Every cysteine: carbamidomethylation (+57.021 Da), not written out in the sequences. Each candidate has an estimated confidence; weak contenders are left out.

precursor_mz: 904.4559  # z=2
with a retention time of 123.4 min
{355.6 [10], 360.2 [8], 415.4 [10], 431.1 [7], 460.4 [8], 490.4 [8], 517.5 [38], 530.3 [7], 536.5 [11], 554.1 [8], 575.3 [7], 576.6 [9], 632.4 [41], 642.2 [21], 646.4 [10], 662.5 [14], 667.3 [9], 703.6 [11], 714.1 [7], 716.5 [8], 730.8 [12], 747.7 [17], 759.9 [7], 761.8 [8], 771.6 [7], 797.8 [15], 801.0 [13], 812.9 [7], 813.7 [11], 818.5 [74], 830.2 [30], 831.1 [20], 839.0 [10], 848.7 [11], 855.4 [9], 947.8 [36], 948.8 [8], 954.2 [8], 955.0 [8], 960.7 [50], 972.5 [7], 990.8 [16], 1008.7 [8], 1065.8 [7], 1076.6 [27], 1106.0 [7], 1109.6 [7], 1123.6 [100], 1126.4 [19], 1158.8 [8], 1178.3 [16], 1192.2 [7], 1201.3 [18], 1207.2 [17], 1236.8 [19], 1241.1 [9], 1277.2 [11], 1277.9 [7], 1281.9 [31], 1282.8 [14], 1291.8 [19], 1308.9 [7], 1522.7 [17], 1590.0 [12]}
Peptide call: IATTGQLYAAWDGGLDR
Assignment confidence: very high
Mods: none; Elemental formula: C80H122N22O26; Precursor mass error: +4.0 ppm; Bond coverage: 8 of 16; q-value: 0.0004; Protein match: Brevican core protein (BCAN, Q28062); Measured neutral mass: 1806.897 Da; Residues whose order the peaks leave open: I1-T3, T4-Q6, G14-R17
Fragment ions: 1123.6 -> y10 | 818.5 -> y7 | 960.7 -> y9 | 632.4 -> y6 | 517.5 -> y5 | 1236.8 -> y11 | 1291.8 -> b12 | 1522.7 -> y14 | 990.8 -> b10 | 848.7 -> b8 | 460.4 -> y4 | 1158.8 -> b11-H2O | 972.5 -> b10-H2O

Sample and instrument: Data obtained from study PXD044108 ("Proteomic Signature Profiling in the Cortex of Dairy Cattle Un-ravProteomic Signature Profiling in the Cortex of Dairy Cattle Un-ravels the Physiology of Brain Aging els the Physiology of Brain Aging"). Organism: Bos taurus. Conditions of this sample: material: brain cortex; health: healthy; treatment: aged (16-24 years). The protease used was trypsin. Acquired on LTQ Orbitrap with CID. Fragment m/z values are accurate only to about 0.5.